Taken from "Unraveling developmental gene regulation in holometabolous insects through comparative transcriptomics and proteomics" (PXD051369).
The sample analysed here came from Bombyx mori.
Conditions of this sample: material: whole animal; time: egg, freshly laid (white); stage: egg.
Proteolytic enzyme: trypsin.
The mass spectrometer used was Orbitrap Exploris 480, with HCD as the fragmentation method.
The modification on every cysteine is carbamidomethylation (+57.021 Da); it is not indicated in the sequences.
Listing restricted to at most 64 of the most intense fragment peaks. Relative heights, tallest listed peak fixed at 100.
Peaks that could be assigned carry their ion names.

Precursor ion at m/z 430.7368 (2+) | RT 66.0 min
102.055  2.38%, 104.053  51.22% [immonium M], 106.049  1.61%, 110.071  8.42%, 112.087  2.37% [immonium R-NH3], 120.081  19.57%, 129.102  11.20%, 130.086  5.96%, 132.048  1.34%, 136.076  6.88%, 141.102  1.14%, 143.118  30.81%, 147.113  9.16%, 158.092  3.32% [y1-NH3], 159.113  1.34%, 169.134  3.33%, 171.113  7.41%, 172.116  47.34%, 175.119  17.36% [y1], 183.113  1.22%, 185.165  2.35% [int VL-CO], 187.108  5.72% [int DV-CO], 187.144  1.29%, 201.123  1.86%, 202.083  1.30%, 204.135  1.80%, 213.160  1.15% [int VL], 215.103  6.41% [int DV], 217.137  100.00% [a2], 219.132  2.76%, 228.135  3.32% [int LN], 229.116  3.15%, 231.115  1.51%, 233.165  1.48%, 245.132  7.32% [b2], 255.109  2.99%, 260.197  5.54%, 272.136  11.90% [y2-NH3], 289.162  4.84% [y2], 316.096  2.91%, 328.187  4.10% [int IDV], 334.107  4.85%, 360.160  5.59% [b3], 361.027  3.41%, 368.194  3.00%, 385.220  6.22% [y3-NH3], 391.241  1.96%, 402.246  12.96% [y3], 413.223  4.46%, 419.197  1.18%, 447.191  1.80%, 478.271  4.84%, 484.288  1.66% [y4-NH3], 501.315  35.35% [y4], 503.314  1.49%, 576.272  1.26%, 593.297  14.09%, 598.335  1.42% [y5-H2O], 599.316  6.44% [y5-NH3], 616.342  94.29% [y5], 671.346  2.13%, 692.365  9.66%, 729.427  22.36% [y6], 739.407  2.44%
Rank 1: MIDVLNR
Certainty: almost certain
Mods: none | Cleavages seen: 6 of 6 | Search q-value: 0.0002 | Measured neutral mass: 859.459 Da